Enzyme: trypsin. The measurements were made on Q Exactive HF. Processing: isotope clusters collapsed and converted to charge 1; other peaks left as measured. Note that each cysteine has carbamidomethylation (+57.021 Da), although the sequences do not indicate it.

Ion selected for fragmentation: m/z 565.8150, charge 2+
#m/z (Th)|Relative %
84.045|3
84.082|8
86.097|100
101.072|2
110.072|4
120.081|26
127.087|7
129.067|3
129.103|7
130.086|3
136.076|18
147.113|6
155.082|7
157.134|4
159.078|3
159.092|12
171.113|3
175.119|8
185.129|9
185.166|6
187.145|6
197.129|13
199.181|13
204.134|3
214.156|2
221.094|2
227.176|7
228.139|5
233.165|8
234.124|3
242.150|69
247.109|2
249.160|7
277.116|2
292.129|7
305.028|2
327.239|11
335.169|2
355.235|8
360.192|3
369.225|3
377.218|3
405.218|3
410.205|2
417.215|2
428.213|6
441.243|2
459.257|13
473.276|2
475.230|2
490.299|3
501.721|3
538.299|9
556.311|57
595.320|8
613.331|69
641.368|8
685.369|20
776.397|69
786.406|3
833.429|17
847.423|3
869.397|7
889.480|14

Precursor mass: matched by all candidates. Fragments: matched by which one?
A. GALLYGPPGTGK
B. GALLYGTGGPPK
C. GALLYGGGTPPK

GALLYGPPGTGK, labeled A. The counts of b and y ions that match are 10 for A, 8 for B and 8 for C.

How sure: high, 99%
Peak assignments: 147.113 (y1); 204.134 (y2); 459.257 (y5); 556.311 (y6); 613.331 (y7); 776.397 (y8); 889.480 (y9); 129.067 (b2); 242.150 (b3); 355.235 (b4); 129.103 (y1-H2O); 130.086 (y1-NH3); 441.243 (y5-H2O); 538.299 (y6-H2O); 595.320 (y7-H2O); 101.072 (a2); 214.156 (a3); 327.239 (a4); 127.087 (internal GP-CO); 155.082 (internal GP); 157.134 (internal AL-CO); 159.078 (internal GT); 185.129 (internal AL); 199.181 (internal LL-CO); 221.094 (internal YG); 227.176 (internal LL); 410.205 (internal PPGTG); 84.082 (immonium K-NH3); 86.097 (immonium L/I); 136.076 (immonium Y)